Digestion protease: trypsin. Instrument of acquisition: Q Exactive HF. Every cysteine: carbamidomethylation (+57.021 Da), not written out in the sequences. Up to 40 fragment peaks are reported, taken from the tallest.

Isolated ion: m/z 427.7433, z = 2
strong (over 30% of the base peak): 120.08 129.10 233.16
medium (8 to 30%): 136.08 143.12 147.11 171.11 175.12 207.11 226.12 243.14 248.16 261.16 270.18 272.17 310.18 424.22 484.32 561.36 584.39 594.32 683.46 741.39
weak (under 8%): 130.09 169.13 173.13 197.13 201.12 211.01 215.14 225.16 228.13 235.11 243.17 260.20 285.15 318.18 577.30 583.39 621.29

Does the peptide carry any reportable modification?
No modifications to list.

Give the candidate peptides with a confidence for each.
LFGLNKY
Estimated probability: 98%

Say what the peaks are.
imm. F at 120.08; a2 at 233.16; imm. Y at 136.08; y5 at 594.32; int(NK) at 243.14; int(GL) at 171.11; int(GL-CO) at 143.12; y2 at 310.18; y6 at 741.39; y3 at 424.22; b2 at 261.16; y5-NH3 at 577.30; int(LN) at 228.13; b3 at 318.18; int(GLN) at 285.15

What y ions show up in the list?
y2, y3, y5 and y6.